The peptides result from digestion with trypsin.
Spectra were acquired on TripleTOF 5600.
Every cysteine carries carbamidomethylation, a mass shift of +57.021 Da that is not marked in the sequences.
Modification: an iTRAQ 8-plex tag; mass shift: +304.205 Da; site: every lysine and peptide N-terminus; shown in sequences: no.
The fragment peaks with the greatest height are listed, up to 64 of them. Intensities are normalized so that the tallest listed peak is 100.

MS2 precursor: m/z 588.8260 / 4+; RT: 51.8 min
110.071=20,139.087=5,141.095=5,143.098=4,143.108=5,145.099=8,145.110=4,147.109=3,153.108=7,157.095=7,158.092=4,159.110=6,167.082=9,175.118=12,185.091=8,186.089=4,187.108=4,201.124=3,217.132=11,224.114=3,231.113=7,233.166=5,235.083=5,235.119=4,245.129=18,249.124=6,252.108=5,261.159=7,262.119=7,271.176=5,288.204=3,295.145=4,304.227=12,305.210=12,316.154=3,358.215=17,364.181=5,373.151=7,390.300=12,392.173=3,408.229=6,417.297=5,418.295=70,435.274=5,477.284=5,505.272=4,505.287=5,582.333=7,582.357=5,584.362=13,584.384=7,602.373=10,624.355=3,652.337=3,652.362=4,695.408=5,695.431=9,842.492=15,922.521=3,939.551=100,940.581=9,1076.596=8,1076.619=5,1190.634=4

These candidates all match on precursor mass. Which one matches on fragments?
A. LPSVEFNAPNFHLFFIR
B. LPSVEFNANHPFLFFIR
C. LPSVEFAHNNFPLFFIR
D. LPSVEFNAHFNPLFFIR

LPSVEFNANHPFLFFIR (B). The b and y ions that match come to 8 for A, 11 for B, 8 for C and 8 for D.

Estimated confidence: 0.99
Annotation: 110.07 [imm(H)]; 157.10 [int(PS-CO)]; 158.09 [y1-NH3]; 167.08 [int(PS-H2O)]; 175.12 [y1]; 185.09 [int(PS)]; 186.09 [int(NA)]; 187.11 [int(SV)]; 217.13 [int(PF-CO)]; 224.11 [int(NH-CO)]; 233.17 [int(FL-CO)]; 235.12 [int(HP)]; 245.13 [int(PF)]; 252.11 [int(NH)]; 261.16 [int(FL)]; 262.12 [int(FN)]; 271.18 [y2-NH3]; 288.20 [y2]; 295.15 [int(FF)]; 305.21 [intact tag]; 390.30 [a1]; 408.23 [int(FLF)]; 418.30 [b1]; 435.27 [y3]; 582.33 [y4]; 584.36 [b3-H2O]; 602.37 [b3]; 695.43 [y5]; 842.49 [y6]; 922.52 [y7-NH3]; 939.55 [y7]; 1076.60 [y8]; 1190.63 [y9]